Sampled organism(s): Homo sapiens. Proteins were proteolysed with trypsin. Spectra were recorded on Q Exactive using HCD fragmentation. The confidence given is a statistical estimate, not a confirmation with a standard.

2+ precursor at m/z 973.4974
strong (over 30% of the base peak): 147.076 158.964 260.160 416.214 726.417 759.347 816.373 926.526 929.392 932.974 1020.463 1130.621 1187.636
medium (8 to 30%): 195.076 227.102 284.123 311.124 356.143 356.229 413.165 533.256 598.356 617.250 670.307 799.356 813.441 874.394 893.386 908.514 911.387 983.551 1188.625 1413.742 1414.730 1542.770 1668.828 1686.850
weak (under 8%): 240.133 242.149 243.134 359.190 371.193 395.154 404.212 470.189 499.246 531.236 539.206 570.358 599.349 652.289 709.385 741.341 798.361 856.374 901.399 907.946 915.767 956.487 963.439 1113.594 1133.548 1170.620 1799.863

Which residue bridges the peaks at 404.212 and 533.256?
Gap of 129.044 observed, consistent with residue mass 129.043 for glutamate (E).

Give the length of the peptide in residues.
18 residues.

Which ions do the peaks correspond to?
147.076: y(1) +Q, 260.160: y(2) +L, 404.212: y(4) +GS, 533.256: y(5) +E, 759.347: y(7) +PE, 816.373: y(8) +G, 963.439: y(9) +F, 1020.463: y(10) +G, 1133.548: y(11) +L, 356.229: b(3) +KVQ, 598.356: b(5) +EL, 726.417: b(6) +Q, 813.441: b(7) +S, 926.526: b(8) +L, 983.551: b(9) +G, 1130.621: b(10) +F, 1187.636: b(11) +G, 1413.742: b(13) +PE, 1542.770: b(14) +E, 1686.850: b(16) +GS, 242.149: y(2)-18, 243.134: y(2)-17, 741.341: y(7)-18, 798.361: y(8)-18, 799.356: y(8)-17, 1799.863: y(17)-18, 709.385: b(6)-17, 908.514: b(8)-18, 1113.594: b(10)-17, 1170.620: b(11)-17, 1668.828: b(16)-18, 570.358: a(5), 227.102: internal PE, 284.123: internal GPE, 356.143: internal PEE, 371.193: internal QEL, 413.165: internal GPEE

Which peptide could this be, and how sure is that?
- KVQELQSLGFGPEEGSLQ	0.99

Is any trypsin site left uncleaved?
1, after K1.

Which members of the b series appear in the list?
b3, b5, b6, b7, b8, b9, b10, b11, b13, b14 and b16.

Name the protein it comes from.
E3 ubiquitin-protein ligase RNF31 (RNF31, Q96EP0), residues 579 to 596.